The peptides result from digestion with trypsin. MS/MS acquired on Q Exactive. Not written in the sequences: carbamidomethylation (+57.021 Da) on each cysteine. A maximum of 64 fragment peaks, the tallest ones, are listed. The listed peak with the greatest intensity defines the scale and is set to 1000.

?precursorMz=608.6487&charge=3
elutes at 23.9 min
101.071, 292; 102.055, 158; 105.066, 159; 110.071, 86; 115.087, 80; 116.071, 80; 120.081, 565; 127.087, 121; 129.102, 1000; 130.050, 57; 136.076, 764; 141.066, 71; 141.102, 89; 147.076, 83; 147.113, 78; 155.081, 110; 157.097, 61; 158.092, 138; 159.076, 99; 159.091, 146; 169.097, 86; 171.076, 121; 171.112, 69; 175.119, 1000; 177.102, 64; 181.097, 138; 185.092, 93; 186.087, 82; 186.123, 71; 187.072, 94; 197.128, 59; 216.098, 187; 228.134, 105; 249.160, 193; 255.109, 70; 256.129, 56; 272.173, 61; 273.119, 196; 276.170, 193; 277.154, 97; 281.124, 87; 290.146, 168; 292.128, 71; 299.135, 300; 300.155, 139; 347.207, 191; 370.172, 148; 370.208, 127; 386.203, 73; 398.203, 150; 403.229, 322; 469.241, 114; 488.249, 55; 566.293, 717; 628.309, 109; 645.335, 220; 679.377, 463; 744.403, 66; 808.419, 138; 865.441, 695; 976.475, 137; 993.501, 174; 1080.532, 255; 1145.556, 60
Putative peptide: FKAPSNVSQGEIYIDR
Confidence: firm
PTMs: none
Molecular formula: C81H126N22O26
Precursor error: +1.6 ppm
Intensity explained: 74%
Precursor neutral mass: 1822.924 Da
Peak annotations: {"immonium Q": 101.071, "immonium E": 102.055, "immonium F": 120.081, "immonium Y": 136.076, "int(AP-28)": 141.102, "int(PS-28)": 157.097, "y1-17": 158.092, "int(GE-28)": 159.076, "int(AP)": 169.097, "y1": 175.119, "int(PS)": 185.092, "int(QG)": 186.087, "int(GE)": 187.072, "int(SQ)": 216.098, "int(IY-28)": 249.160, "int(APS)": 256.129, "y2-17": 273.119, "b2": 276.170, "int(IY)": 277.154, "int(PSN-18)": 281.124, "y2": 290.146, "int(PSN)": 299.135, "int(GEI)": 300.155, "b3": 347.207, "int(APSN)": 370.172, "y3-17": 386.203, "int(PSNV)": 398.203, "y3": 403.229, "y8-18(2+)": 488.249, "y4": 566.293, "b6-17": 628.309, "b6": 645.335, "y5": 679.377, "b7": 744.403, "y6": 808.419, "y7": 865.441, "y8-17": 976.475, "y8": 993.501, "y9": 1080.532, "b11": 1145.556}